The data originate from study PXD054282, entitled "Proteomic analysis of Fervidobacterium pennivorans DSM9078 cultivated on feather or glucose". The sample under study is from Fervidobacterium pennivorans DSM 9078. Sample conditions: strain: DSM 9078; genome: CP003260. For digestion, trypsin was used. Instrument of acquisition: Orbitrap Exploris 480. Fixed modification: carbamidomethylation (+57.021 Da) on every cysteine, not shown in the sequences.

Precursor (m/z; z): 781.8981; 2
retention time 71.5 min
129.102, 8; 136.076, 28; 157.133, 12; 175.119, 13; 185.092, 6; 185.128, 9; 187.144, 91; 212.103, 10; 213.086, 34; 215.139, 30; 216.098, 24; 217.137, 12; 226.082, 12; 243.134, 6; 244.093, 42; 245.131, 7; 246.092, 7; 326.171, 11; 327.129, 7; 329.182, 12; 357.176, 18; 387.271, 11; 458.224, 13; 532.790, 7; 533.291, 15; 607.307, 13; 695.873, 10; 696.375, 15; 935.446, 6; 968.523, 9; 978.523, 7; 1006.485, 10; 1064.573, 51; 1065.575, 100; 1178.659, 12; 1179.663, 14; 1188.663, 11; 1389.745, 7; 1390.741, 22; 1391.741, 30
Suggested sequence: GMGEPLLNYNEVVK (weak, 60%)
Neutral mass: 1561.782 Da
Annotated peaks: 129.102 = y1-H2O; 136.076 = immonium Y; 246.092 = b3; 978.523 = y8; 1188.663 = y10